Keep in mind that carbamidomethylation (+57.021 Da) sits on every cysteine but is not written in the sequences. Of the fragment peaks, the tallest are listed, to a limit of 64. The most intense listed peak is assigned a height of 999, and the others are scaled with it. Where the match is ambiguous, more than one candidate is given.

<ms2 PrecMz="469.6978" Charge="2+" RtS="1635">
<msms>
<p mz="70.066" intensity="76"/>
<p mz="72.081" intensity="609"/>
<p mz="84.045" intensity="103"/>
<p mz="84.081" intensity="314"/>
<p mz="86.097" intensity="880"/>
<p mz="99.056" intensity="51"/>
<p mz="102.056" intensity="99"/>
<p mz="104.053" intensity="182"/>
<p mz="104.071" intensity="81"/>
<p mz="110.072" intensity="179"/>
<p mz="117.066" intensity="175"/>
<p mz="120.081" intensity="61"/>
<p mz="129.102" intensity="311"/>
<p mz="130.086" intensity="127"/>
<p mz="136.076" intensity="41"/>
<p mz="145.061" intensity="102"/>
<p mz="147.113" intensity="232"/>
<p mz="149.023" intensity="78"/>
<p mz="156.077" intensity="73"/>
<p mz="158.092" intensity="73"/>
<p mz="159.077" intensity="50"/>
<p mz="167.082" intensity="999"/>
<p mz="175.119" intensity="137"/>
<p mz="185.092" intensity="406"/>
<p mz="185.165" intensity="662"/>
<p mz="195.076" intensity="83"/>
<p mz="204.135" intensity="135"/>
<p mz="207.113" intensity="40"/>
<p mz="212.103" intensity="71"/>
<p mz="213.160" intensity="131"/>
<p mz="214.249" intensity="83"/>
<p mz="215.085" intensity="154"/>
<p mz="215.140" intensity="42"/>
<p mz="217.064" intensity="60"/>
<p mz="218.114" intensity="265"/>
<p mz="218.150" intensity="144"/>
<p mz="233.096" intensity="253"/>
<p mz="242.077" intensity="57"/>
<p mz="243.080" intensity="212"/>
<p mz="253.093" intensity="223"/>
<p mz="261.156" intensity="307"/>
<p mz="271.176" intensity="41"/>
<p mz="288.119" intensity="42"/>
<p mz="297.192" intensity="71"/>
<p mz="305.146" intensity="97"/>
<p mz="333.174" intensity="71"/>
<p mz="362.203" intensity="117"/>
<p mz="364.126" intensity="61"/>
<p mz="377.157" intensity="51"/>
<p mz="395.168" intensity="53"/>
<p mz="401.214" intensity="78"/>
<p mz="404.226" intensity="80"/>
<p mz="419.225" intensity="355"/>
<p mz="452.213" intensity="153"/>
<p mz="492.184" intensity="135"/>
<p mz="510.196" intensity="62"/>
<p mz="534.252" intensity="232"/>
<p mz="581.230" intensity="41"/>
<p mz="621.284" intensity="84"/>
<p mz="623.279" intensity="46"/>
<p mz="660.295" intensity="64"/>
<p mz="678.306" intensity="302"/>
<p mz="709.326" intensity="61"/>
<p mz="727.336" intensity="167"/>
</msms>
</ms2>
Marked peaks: y1 +K 147.113, y2 +G 204.135, y3 +G 261.156, y4 +T 362.203, y5 +G 419.225, y6 +D 534.252, y7 +S 621.284, y8 +G 678.306, y1-H2O 129.102, y1-NH3 130.086, y5-H2O 401.214, y8-H2O 660.295, b2-H2O 243.080, a1 102.056, a2 233.096, immonium E-H2O 84.045, immonium K-NH3 84.081, immonium M 104.053
First choice: EMGSDGTGGK
Confidence in the match: confident, 99%
Modified residues: none
Elemental formula: C35H59N11O17S
Precursor error: -0.1 ppm
Explained intensity: 32%
Backbone bonds with an ion: 8 of 9
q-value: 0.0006
Source protein: Beta-ketoacyl-[acyl-carrier-protein] synthase III (fabH, P68795)
Residues: 179-188
Protein's organism: Staphylococcus aureus
Neutral mass: 937.381 Da
Termini: one end was not made by the enzyme

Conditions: The sample analysed here came from Staphylococcus aureus. Sample details: strain: SA191REV (sequence type 239); material: cells; medium: LB. Peptides were produced with trypsin as the protease. Instrument for these spectra: Q Exactive HF.